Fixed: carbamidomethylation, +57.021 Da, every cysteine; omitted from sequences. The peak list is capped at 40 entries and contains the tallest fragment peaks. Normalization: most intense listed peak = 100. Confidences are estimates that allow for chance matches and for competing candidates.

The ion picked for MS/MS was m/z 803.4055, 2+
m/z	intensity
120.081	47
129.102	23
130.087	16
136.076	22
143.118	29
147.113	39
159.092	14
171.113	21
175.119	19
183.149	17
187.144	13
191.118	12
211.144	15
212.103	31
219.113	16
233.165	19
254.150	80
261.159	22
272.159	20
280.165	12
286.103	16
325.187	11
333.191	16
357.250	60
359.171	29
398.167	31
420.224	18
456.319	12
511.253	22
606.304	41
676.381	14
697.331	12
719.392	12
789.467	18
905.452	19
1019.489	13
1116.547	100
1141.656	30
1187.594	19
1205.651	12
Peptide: GTIFAPNGEIWSWK (99%)
Elemental formula: C77H108N18O20
Calculated monoisotopic mass: 1604.7987 Da
Matched intensity: 65%
Order not fixed by the main ion series: G1-I3, G8-E9
Peak labels: 120.081 is F immonium | 129.102 is y1-H2O | 130.087 is y1-NH3 | 147.113 is y1 | 159.092 is W immonium | 191.118 is int(FA-CO) | 212.103 is int(PN) | 219.113 is int(FA) | 233.165 is int(IF-CO) | 254.150 is b3-H2O | 261.159 is int(IF) | 272.159 is b3 | 333.191 is y2 | 398.167 is int(PNGE) | 420.224 is y3 | 511.253 is int(PNGEI) | 606.304 is y4 | 697.331 is int(PNGEIW) | 719.392 is y5 | 905.452 is y7 | 1019.489 is y8 | 1116.547 is y9 | 1187.594 is y10

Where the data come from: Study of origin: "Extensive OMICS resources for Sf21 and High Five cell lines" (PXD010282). The study's record names Spodoptera frugiperda and Trichoplusia ni. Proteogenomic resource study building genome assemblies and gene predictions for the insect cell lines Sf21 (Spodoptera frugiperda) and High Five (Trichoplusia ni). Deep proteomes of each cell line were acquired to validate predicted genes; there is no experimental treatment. Sample conditions: strain: Sf21; material: cells; extract: tryptic peptides, high pH reversed-phase prefractionated; method: MaxQuant Andromeda peak list, HCD FTMS. The digest was prepared with trypsin. The software merged each recognised isotope cluster into one peak at charge 1.